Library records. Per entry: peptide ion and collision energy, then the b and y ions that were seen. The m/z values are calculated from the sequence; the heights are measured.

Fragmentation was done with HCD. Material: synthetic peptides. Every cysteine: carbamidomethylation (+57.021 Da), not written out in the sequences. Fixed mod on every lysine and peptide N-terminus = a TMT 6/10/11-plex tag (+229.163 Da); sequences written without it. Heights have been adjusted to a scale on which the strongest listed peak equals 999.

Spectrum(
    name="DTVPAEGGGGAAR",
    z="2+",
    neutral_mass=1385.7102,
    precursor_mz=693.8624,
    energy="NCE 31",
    mz=[175.119, 246.156, 317.193, 345.197, 374.215, 421.709, 431.236, 446.245, 488.258, 545.313, 642.366, 674.322, 713.403, 745.359, 842.411, 899.467, 941.480, 956.489, 1013.510, 1042.528, 1070.532, 1141.569, 1212.606],
    intensity=[280, 20, 10, 430, 10, 40, 20, 430, 20, 999, 20, 40, 70, 40, 819, 20, 70, 10, 10, 140, 20, 30, 40],
    annotation=["y1", "y2", "y3", "b1", "y4", "y10(2+)", "y5", "b2", "y6", "b3", "b4", "y8", "b5", "y9", "y10", "b7", "y11", "b8", "b9", "y12", "b10", "b11", "b12"]
)

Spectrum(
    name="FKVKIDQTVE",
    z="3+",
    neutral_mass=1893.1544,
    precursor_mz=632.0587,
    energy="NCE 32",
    mz=[148.060, 247.129, 367.752, 377.239, 417.286, 476.235, 595.915, 652.457, 709.971, 759.469, 774.000, 824.524, 874.058],
    intensity=[615, 461, 154, 154, 154, 154, 384, 307, 999, 154, 461, 692, 154],
    annotation=["y1", "y2", "b2(2+)", "b1", "b3(2+)", "y4", "b4(2+)", "b5(2+)", "b6(2+)", "y9(2+)", "b7(2+)", "b8(2+)", "b9(2+)"]
)

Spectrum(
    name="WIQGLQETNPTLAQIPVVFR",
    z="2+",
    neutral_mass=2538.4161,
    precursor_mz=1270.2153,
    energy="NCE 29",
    mz=[416.250, 529.334, 617.377, 657.392, 827.498, 929.557, 1084.599, 1240.741, 1299.689, 1354.784, 1584.874, 1923.054],
    intensity=[666, 666, 999, 666, 333, 333, 333, 999, 666, 333, 333, 333],
    annotation=["b1", "b2", "y5", "b3", "b5", "y8", "b7", "y11", "b9", "y12", "y14", "b15"]
)

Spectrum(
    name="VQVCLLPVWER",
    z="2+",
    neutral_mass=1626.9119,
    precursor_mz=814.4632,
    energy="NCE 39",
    mz=[175.119, 304.162, 329.239, 457.297, 490.241, 556.366, 589.309, 686.362, 716.396, 799.446, 829.480, 912.530, 942.564, 1039.617, 1072.561, 1138.686, 1171.629, 1299.688, 1453.807],
    intensity=[999, 90, 989, 939, 170, 390, 50, 539, 569, 160, 699, 120, 669, 30, 250, 90, 180, 260, 20],
    annotation=["y1", "y2", "b1", "b2", "y3", "b3", "y4", "y5", "b4", "y6", "b5", "y7", "b6", "b7", "y8", "b8", "y9", "y10", "b10"]
)

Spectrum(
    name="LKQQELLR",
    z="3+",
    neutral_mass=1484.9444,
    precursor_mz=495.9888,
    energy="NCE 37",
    mz=[175.119, 288.203, 343.254, 350.760, 401.287, 414.789, 478.818, 530.330, 543.340, 572.356, 599.882, 656.424, 658.388, 786.447, 1085.672],
    intensity=[679, 40, 100, 150, 180, 170, 280, 80, 999, 200, 500, 240, 80, 80, 20],
    annotation=["y1", "y2", "b1", "b2(2+)", "y3", "b3(2+)", "b4(2+)", "y4", "b5(2+)", "y7(2+)", "b6(2+)", "b7(2+)", "y5", "y6", "b5"]
)

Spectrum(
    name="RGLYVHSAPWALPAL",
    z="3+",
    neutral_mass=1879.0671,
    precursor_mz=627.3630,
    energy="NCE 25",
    mz=[132.102, 203.139, 300.192, 413.276, 698.888, 734.407, 790.949, 874.994, 1113.637],
    intensity=[10, 20, 679, 40, 80, 609, 999, 30, 20],
    annotation=["y1", "y2", "y3", "y4", "b10(2+)", "b11(2+)", "b12(2+)", "b14(2+)", "b8"]
)

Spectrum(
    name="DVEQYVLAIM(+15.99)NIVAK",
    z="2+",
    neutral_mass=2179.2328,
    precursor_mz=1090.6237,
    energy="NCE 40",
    mz=[345.197, 376.276, 444.266, 447.313, 546.381, 573.308, 659.465, 701.367, 773.508, 864.430, 963.498, 1076.583, 1147.620, 1260.704],
    intensity=[639, 490, 320, 539, 330, 619, 120, 869, 130, 999, 829, 500, 460, 90],
    annotation=["b1", "y1", "b2", "y2", "y3", "b3", "y4", "b4", "y5", "b5", "b6", "b7", "b8", "b9"]
)